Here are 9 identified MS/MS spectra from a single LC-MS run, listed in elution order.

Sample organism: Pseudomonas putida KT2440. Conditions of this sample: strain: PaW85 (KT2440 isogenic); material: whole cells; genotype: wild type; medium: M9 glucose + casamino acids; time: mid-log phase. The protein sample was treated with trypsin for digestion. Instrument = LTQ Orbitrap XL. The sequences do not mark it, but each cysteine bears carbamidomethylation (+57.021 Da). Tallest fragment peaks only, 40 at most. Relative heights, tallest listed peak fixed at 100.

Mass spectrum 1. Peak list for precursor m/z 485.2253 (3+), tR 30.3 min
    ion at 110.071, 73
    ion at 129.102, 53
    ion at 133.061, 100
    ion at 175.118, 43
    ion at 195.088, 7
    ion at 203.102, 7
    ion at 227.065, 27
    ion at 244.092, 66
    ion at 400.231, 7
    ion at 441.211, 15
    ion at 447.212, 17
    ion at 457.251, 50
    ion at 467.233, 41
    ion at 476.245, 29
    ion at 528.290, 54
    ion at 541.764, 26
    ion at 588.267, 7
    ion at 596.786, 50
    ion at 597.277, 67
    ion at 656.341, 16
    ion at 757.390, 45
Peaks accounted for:
m/z 175.12: y1
m/z 400.23: y3
m/z 457.25: y4
m/z 528.29: y5
m/z 656.34: y6
m/z 757.39: y7
m/z 476.25: y9(2+)
m/z 541.76: y10(2+)
m/z 244.09: b2
m/z 467.23: y9-H2O(2+)
m/z 596.79: y11-H2O(2+)
m/z 597.28: y11-NH3(2+)
m/z 227.07: b2-NH3
m/z 195.09: internal GH
m/z 110.07: Imm-H
Best match: DQQMGHTQAGPQR, probability 99%
Theoretical neutral mass: 1452.6528 Da; Mass error: +0.9 ppm; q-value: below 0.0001; Stretches of unproven order: D1-Q2, G5-H6, P11-Q12

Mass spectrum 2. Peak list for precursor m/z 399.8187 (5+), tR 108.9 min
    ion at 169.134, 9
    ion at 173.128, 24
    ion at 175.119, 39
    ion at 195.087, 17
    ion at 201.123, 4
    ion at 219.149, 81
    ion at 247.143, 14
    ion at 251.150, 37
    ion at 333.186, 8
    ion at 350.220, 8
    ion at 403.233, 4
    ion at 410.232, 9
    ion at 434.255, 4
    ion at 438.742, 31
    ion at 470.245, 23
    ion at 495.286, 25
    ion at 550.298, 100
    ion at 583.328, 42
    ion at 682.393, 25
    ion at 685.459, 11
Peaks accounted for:
m/z 175.12: y1
m/z 333.19: y3
m/z 470.25: y4
m/z 583.33: y5
m/z 682.39: y6
m/z 410.23: y7(2+)
m/z 438.74: y8(2+)
m/z 495.29: y9(2+)
m/z 350.22: b3
m/z 195.09: internal GH
m/z 251.15: internal LH
Best match: VLHPVAGNSMLGHVIHSAR, probability 99%
Theoretical neutral mass: 1994.0632 Da; Mass error: -3.1 ppm; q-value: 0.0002; Stretches of unproven order: V1-H3, P4-M10, S17-A18

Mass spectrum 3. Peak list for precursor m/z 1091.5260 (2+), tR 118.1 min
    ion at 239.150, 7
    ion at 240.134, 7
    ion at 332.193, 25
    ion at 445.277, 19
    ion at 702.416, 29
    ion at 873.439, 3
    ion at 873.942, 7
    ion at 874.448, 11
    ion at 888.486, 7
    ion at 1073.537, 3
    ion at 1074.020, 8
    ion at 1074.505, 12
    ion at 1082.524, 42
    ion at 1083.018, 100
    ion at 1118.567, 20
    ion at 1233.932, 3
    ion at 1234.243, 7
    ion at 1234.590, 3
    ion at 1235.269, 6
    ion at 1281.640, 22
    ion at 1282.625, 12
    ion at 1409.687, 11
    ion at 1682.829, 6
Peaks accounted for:
m/z 332.19: y3
m/z 445.28: y4
m/z 702.42: y7
m/z 888.49: y9
m/z 1118.57: y11
m/z 1281.64: y12
m/z 1409.69: y13
m/z 1682.83: y15
m/z 239.15: b2-H2O
m/z 240.13: b2-NH3
m/z 1082.52: precursor-H2O(2+)
m/z 1083.02: precursor-NH3(2+)
Best match: QKQDSWQYTEADGTVLGQK, probability 90%
Theoretical neutral mass: 2181.0338 Da; Mass error: +1.7 ppm; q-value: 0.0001; Stretches of unproven order: Q1-D4, S5-W6, T9-E10, A11-D12, G13-V15, G17-K19

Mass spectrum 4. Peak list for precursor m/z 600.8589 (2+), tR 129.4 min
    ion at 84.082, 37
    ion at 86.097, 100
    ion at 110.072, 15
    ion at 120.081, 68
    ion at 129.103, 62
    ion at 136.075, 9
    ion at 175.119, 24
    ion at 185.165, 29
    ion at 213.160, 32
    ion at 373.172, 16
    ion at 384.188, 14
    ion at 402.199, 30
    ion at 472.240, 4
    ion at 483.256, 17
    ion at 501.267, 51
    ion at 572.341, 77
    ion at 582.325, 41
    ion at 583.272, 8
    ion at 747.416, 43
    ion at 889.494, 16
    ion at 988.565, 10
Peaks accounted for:
m/z 175.12: y1
m/z 747.42: y6
m/z 889.49: y8
m/z 988.57: y9
m/z 213.16: b2
m/z 185.17: a2
m/z 86.10: Imm-L/I
m/z 136.08: Imm-Y
Best match: VLVAAPAYLQR, probability 90%
Theoretical neutral mass: 1199.7026 Da; Mass error: +0.5 ppm; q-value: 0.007; Stretches of unproven order: V1-L2, P6-Q10

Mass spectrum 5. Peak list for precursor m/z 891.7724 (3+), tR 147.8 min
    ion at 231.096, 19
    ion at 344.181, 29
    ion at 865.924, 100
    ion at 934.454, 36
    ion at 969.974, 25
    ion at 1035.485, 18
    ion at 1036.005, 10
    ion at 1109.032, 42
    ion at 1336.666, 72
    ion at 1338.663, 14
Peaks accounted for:
m/z 865.92: y15(2+)
m/z 934.45: y16(2+)
m/z 969.97: y17(2+)
m/z 1035.49: y18(2+)
m/z 1109.03: y19(2+)
m/z 231.10: b2
m/z 344.18: b3
m/z 1336.67: b12
Best match: TELIFMAHPQAPDVATQEAEYRR, probability 90%
Theoretical neutral mass: 2672.3017 Da; Mass error: -2.4 ppm; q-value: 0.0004; Stretches of unproven order: T1-E2, P9-P12, D13-R23

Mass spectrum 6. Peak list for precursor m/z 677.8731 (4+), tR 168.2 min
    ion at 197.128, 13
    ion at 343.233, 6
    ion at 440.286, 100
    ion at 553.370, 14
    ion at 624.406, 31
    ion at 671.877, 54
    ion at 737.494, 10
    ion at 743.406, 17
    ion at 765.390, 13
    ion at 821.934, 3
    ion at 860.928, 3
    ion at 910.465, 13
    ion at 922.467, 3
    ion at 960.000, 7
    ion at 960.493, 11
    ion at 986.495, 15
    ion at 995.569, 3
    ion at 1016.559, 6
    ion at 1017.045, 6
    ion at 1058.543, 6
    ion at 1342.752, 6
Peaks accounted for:
m/z 343.23: y3
m/z 440.29: y4
m/z 553.37: y5
m/z 624.41: y6
m/z 737.49: y7
m/z 995.57: y9
m/z 1058.54: b10
m/z 765.39: b14(2+)
m/z 821.93: b15(2+)
m/z 986.50: b18(2+)
m/z 197.13: internal PV
Best match: GKTLDEAETIKNTQLAEELALPPVK, probability 90%
Theoretical neutral mass: 2707.4644 Da; Mass error: -0.4 ppm; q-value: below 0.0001; Stretches of unproven order: G1-I10, K11-Q14, P23-K25

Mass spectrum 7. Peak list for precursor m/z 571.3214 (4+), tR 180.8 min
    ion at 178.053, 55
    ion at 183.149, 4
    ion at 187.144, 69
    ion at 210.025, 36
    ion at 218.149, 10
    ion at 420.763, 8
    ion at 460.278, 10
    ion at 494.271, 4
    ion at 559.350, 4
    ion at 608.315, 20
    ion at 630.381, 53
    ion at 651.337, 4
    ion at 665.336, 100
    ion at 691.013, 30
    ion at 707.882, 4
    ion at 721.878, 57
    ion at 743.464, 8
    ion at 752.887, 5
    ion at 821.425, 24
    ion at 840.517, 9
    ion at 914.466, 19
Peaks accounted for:
m/z 218.15: y2
m/z 460.28: y4
m/z 559.35: y5
m/z 630.38: y6
m/z 743.46: y7
m/z 840.52: y8
m/z 420.76: y8(2+)
m/z 608.32: b10(2+)
m/z 665.34: b11(2+)
m/z 721.88: b12(2+)
Best match: RADFILYHQANLPIAVIEAK, probability 90%
Theoretical neutral mass: 2281.2583 Da; Mass error: -0.8 ppm; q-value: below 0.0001; Stretches of unproven order: R1-A10, I17-E18, A19-K20

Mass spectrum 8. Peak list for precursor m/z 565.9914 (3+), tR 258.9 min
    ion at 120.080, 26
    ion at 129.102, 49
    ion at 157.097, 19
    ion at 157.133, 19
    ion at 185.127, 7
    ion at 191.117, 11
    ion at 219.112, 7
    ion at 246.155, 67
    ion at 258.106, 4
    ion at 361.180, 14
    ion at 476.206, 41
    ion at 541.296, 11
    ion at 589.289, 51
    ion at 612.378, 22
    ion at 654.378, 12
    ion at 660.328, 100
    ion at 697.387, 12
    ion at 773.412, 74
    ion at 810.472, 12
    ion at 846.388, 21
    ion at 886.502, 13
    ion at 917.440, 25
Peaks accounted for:
m/z 246.16: y2
m/z 361.18: y3
m/z 476.21: y4
m/z 589.29: y5
m/z 660.33: y6
m/z 773.41: y7
m/z 886.50: y8
m/z 157.10: b2
m/z 697.39: b7
m/z 810.47: b8
m/z 129.10: a2
m/z 157.13: internal LA-CO
m/z 185.13: internal LA
m/z 258.11: internal EQ
Best match: GVLGLEQLLLAIDDAR, probability 99%
Theoretical neutral mass: 1694.9567 Da; Mass error: -2.5 ppm; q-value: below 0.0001; Stretches of unproven order: G1-V2, L3-Q7, A15-R16

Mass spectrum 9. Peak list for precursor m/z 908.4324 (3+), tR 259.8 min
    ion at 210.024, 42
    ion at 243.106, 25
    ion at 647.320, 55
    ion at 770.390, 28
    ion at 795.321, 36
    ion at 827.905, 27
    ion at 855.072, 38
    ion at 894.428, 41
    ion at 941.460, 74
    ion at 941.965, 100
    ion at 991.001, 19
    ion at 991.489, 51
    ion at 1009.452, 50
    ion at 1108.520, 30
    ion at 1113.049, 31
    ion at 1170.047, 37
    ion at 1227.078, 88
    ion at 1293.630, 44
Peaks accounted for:
m/z 894.43: y10
m/z 1009.45: y11
m/z 1108.52: y12
m/z 1293.63: y14
m/z 647.32: y14(2+)
m/z 770.39: y16(2+)
m/z 827.91: y17(2+)
m/z 941.46: y19(2+)
m/z 991.00: y20(2+)
m/z 1170.05: y23(2+)
m/z 1227.08: y24(2+)
m/z 243.11: internal QN
m/z 941.97: y19(2+) iso1
Best match: AAQNDDQVNIDFVGKVDGEAFAGGSAK, probability 90%
Theoretical neutral mass: 2722.2835 Da; Mass error: -3.0 ppm; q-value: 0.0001; Stretches of unproven order: A1-Q3, D5-Q7, N9-I10, F12-V13, G14-K15, G18-K27